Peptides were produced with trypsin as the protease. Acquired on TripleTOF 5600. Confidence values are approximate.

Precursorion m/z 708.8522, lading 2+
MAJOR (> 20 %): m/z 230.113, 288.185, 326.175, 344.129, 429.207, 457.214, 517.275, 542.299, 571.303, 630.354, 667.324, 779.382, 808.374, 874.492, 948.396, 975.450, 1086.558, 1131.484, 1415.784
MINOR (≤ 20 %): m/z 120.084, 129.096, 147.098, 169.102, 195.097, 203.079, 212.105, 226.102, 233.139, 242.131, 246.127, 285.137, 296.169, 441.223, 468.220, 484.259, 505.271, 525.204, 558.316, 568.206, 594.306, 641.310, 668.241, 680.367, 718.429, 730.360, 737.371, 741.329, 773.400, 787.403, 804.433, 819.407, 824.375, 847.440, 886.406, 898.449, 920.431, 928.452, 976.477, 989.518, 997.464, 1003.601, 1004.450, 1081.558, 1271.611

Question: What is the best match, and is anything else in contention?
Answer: SDQPDMLIPSWK
Assignment confidence: 90%

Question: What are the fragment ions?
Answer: [(1086.558, "y9"), (517.275, "y4"), (630.354, "y5"), (344.129, "internal-PDM"), (874.492, "y7"), (997.464, "b9"), (989.518, "y8"), (525.204, "b5-H2O")]

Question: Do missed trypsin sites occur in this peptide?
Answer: None present.

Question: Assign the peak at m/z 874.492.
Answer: Identity of m/z 874.492: y7 - the last 7 residues (MLIPSWK), charge 1+.

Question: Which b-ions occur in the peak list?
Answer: b9.